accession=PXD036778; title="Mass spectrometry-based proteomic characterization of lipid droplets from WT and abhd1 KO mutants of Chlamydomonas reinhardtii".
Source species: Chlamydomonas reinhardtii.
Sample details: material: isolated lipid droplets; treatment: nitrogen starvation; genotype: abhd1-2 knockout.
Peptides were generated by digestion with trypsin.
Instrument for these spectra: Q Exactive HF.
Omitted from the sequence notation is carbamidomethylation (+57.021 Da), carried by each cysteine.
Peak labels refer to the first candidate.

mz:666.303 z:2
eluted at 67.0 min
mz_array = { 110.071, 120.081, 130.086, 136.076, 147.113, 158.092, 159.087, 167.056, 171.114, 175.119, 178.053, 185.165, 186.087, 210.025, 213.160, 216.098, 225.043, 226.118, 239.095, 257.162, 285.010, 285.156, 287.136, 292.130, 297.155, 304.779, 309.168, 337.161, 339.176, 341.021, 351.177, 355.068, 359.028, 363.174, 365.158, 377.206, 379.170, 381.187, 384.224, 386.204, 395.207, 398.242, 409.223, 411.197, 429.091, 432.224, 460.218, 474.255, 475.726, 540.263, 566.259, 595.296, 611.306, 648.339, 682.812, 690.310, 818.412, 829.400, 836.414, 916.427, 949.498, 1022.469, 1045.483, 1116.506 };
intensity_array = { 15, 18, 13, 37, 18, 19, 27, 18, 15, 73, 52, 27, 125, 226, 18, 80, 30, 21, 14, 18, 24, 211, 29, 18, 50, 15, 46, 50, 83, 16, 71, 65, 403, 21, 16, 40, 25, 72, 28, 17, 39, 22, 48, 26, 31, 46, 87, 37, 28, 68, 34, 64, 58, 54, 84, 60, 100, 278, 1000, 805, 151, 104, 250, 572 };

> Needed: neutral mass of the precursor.
1330.591 Da, which is the difference m/z − 1.00728 multiplied by 2.

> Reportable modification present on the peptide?
No, none.

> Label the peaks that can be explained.
y1 +R = 175.119, y3 +YA = 409.223, y4 +W = 595.296, y6 +YA = 829.400, y7 +S = 916.427, y8 +E = 1045.483, y9 +A = 1116.506, b2 +TN = 216.098, b3 +A = 287.136, y1-NH3 = 158.092, Y immonium = 136.076

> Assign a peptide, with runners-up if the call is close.
TNAESYAWYAR (99%)

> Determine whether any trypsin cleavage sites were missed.
There are none.